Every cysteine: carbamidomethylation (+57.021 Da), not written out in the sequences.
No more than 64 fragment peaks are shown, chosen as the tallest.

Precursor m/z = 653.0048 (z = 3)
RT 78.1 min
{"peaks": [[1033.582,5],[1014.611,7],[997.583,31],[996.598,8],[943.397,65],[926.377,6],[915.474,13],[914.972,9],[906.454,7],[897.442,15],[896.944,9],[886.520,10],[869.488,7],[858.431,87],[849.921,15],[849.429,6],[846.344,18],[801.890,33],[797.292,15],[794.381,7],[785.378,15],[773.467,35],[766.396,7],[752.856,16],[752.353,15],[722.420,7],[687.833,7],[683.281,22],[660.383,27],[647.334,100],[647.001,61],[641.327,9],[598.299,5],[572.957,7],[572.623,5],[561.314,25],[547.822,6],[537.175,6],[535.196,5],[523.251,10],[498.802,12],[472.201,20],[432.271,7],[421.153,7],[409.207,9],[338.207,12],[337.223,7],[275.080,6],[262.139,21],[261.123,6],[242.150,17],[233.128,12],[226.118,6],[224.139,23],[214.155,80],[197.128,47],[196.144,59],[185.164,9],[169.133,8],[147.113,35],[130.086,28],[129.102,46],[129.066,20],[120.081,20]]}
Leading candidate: QILVERFKPYCNFDK
Assignment confidence: 0.99
Mods: only the fixed ones
Elemental formula: C90H137N23O24S
Monoisotopic mass: 1955.9928 Da
Matched intensity: 80%
Backbone bonds with an ion: 13 of 14
Peptide ends: one end was not made by the enzyme
Labelled peaks:
p-NH3^3 647.334
y13^2 858.431
a2 214.155
y7 943.397
p-H2O^3 647.001
y1-H2O 129.102
y1 147.113
y12^2 801.890
b8-NH3 997.583
y1-NH3 130.086
int ERFK 561.314
b2-H2O 224.139
y5 683.281
y2 262.139
y7^2 472.201
imm. F 120.081
y6 846.344
b2 242.150
y11^2 13C 752.856
y13-NH3^2 849.921
y11^2 752.353
b14-NH3^2 897.442
int PYCNFD 797.292
y14^2 13C 915.474
b8-H2O^2 498.802
b3-NH3 338.207
int PY-CO 233.128
b7 886.520
y4 523.251
b14-H2O^2 896.944
y14^2 914.972
y3 409.207
b8-H2O 996.598
b7-NH3 869.488
b6-NH3 722.420
b8 1014.611
b3-H2O 337.223
y13^3 13C 572.957
b12-NH3^2 766.396
y10^2 687.833
int RFK 432.271
int PYC 421.153
y14-NH3^2 906.454
y7-NH3 926.377
int CN 275.080
int CNFD 537.175
int PY 261.123
b9-NH3^2 547.822
y13-H2O^2 849.429
y13^3 572.623
int PYCN 535.196

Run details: The digestion used trypsin. MS instrument: Orbitrap Exploris 480 | fragmentation: HCD.